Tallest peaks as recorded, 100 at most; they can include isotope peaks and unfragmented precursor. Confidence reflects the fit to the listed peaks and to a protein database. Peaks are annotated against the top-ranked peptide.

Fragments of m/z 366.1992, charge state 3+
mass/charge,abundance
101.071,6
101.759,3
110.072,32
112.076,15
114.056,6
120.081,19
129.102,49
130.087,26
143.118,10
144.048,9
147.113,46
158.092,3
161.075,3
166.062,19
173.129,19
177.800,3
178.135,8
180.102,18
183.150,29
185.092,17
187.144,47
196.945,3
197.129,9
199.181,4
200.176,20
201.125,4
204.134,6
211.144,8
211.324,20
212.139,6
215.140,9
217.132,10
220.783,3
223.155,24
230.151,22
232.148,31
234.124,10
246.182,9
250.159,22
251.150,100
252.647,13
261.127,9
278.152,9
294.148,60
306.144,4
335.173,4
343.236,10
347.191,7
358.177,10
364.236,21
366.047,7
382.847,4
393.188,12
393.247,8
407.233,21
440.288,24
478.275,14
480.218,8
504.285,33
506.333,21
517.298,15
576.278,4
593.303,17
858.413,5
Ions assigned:
m/z 110.07: imm H
m/z 129.10: y1-H2O
m/z 130.09: y1-NH3
m/z 147.11: y1
m/z 183.15: int PI-CO
m/z 211.14: int PI
m/z 223.16: a2
m/z 230.15: y2-CH4SO
m/z 251.15: b2
m/z 252.65: y4++
m/z 261.13: int IM(ox)
m/z 294.15: y2
m/z 343.24: y3-CH4SO
m/z 358.18: y6-H2O++
m/z 364.24: b3
m/z 407.23: y3
m/z 440.29: y4-CH4SO
m/z 478.28: b4
m/z 480.22: int HIND
m/z 504.29: y4
m/z 576.28: b5-NH3
m/z 593.30: b5
Candidate: LHINDPIM(ox)K (prob. 99%)
Explained intensity: 55%
Bonds covered: 7 of 8
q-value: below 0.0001
Precursor neutral mass: 1095.576 Da
Stretches of unproven order: L1-H2

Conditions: Sample organism: Bacillus subtilis subsp. subtilis str. 168. Sample details: strain: 168. Digestion protease: trypsin. Instrument: Q Exactive.